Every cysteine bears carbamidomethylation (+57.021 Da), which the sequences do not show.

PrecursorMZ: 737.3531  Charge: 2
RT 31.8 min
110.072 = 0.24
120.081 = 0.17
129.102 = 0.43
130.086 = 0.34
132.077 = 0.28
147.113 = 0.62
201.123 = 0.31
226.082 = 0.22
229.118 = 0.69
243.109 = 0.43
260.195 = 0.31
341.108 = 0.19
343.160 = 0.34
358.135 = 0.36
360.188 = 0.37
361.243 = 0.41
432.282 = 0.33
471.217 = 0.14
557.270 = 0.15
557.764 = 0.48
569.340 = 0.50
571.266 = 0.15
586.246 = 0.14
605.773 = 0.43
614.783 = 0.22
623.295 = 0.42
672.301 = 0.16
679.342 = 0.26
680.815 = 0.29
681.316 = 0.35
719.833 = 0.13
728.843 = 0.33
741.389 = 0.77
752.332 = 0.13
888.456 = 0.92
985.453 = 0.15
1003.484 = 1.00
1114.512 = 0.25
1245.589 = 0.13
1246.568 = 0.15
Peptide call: LDNQDFGDHATLK, very strong, 99%
Modifications: none | Molecular formula: C63H96N18O23 | Mass error: +1.4 ppm | Explained intensity: 82% | Cleavages seen: 11 of 12 | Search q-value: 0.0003 | Taxon: Mus musculus | Neutral mass: 1472.692 Da
Identified fragments:
110.072 = 0.24 imm H
120.081 = 0.17 imm F
129.102 = 0.43 y1-H2O
130.086 = 0.34 y1-NH3
132.077 = 0.28 ?
147.113 = 0.62 y1
201.123 = 0.31 a2
226.082 = 0.22 ?
229.118 = 0.69 b2
243.109 = 0.43 internal NQ
260.195 = 0.31 y2
341.108 = 0.19 ?
343.160 = 0.34 b3
358.135 = 0.36 internal DNQ
360.188 = 0.37 ?
361.243 = 0.41 y3
432.282 = 0.33 y4
471.217 = 0.14 b4
557.270 = 0.15 y10-H2O++
557.764 = 0.48 y10-NH3++
569.340 = 0.50 y5
571.266 = 0.15 ?
586.246 = 0.14 b5
605.773 = 0.43 ?
614.783 = 0.22 y11-NH3++
623.295 = 0.42 y11++
672.301 = 0.16 y12-NH3++
679.342 = 0.26 ?
680.815 = 0.29 y12++
681.316 = 0.35 y12++ iso1
719.833 = 0.13 ?
728.843 = 0.33 prec-NH3++
741.389 = 0.77 y7
752.332 = 0.13 ?
888.456 = 0.92 y8
985.453 = 0.15 ?
1003.484 = 1.00 y9
1114.512 = 0.25 y10-NH3
1245.589 = 0.13 y11
1246.568 = 0.15 ?

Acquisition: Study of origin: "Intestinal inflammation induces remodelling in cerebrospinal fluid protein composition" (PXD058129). The sample derives from Mus musculus. Sample details: material: cerebrospinal fluid; extract: ENRICH-iST bead enrichment. Digestion: trypsin. Acquired on Q Exactive.